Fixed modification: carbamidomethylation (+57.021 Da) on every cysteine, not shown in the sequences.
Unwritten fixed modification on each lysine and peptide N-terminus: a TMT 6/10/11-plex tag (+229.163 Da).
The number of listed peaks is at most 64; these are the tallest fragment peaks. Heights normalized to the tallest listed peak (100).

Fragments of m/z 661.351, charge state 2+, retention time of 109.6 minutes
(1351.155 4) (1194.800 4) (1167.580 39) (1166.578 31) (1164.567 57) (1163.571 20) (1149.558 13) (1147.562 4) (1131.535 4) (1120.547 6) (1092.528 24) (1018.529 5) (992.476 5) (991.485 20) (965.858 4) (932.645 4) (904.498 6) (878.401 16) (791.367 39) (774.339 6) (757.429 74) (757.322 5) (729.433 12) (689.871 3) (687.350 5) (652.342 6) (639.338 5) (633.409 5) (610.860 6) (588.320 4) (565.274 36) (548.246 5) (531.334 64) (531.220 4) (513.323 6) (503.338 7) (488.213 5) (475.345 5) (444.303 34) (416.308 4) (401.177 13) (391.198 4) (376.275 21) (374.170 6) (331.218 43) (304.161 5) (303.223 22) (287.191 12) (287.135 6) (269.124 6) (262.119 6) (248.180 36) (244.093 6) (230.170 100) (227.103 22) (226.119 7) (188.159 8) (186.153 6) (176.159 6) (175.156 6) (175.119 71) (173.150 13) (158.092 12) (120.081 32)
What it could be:
1) TLSPEFNER, probability 99%
PTMs: only the fixed ones
Theoretical neutral mass: 1320.6877 Da
Intensity explained: 64%
From protein: Extended synaptotagmin-1 (ESYT1, Q9BSJ8)
Residues: 1032-1040
Precursor neutral mass: 1320.687 Da
Ions assigned: imm(F) at 120.081 | y1-17 at 158.092 | y1 at 175.119 | int(PE) at 227.103 | cleaved tag at 230.170 | int(NE) at 244.093 | int(FN) at 262.119 | y2-17 at 287.135 | a1 at 303.223 | y2 at 304.161 | b1 at 331.218 | int(PEF) at 374.170 | y3-17 at 401.177 | a2 at 416.308 | b2 at 444.303 | int(PEFN) at 488.213 | a3 at 503.338 | b3-18 at 513.323 | b3 at 531.334 | y4-17 at 548.246 | y4 at 565.274 | prec-18^2 at 652.342 | a5 at 729.433 | b5 at 757.429 | y6-17 at 774.339 | y6 at 791.367 | y7 at 878.401 | b6 at 904.498 | y8 at 991.485

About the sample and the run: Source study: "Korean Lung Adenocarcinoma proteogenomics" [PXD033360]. Biological source: Homo sapiens. Digest: trypsin. Fragmentation was carried out by HCD, with Q Exactive as the instrument.